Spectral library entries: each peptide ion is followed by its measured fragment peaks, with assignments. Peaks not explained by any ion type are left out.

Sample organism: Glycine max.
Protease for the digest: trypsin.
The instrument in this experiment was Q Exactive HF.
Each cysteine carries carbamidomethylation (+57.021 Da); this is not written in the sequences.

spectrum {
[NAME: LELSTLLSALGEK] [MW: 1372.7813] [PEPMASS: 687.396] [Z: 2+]
#|m/z (Th)|I(rel)|ion
1|102.055|31|imm E
2|129.102|72|y1-H2O
3|130.086|49|y1-NH3
4|147.112|50|y1
5|215.138|100|a2
6|243.133|94|b2
7|333.176|12|y3
8|604.320|11|y6
9|717.408|11|y7
10|1018.570|15|y10
}
Estimated confidence: high

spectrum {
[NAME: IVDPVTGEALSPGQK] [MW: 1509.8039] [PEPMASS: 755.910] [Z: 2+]
#|m/z (Th)|I(rel)|ion
1|129.102|43|y1-H2O
2|130.086|17|y1-NH3
3|147.113|30|y1
4|185.165|72|a2
5|213.160|29|b2
6|280.165|8|PVT-H2O internal
7|298.176|17|PVT internal
8|312.156|17|VDP internal
9|328.185|26|b3
10|413.204|7|DPVT internal
11|429.246|100|y4
12|516.277|39|y5
13|592.319|6|y12^2
14|629.357|14|y6
15|700.393|18|y7
16|886.464|31|y9
17|987.509|66|y10
18|1086.576|5|y11
19|1183.633|23|y12
}
Estimated confidence: high